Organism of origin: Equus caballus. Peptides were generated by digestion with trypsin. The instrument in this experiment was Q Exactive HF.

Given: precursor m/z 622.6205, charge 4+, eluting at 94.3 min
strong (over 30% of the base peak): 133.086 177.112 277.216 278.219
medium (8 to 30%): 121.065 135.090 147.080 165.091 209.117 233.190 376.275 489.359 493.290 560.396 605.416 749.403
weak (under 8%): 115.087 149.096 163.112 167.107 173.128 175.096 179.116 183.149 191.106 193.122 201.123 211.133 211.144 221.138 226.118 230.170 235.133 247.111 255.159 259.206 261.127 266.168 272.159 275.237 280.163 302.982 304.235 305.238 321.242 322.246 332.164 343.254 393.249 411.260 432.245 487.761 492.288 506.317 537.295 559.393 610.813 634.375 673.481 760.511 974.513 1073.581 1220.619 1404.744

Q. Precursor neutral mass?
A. The calculation (m/z − 1.00728) × 4 returns 2486.453 Da.

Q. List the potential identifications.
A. (tmt)-IYQDPQVM(ox)LAPLISIALK(tmt) (high, 99%)

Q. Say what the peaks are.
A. 376.275 [y1] | 489.359 [y2] | 560.396 [y3] | 673.481 [y4] | 760.511 [y5] | 343.254 [b1] | 506.317 [b2] | 634.375 [b3] | 749.403 [b4] | 974.513 [b6] | 1073.581 [b7] | 1220.619 [b8] | 1404.744 [b10] | 230.170 [whole tag]

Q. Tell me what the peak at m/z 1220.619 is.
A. m/z 1220.619 = b8; the first 8 residues (IYQDPQVM), charge 1+.

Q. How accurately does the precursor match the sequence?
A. The deviation from the calculated m/z of 622.6220 is -2.4 ppm.

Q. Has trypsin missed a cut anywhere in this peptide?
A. No, none.

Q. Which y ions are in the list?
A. y1, y2, y3, y4 and y5.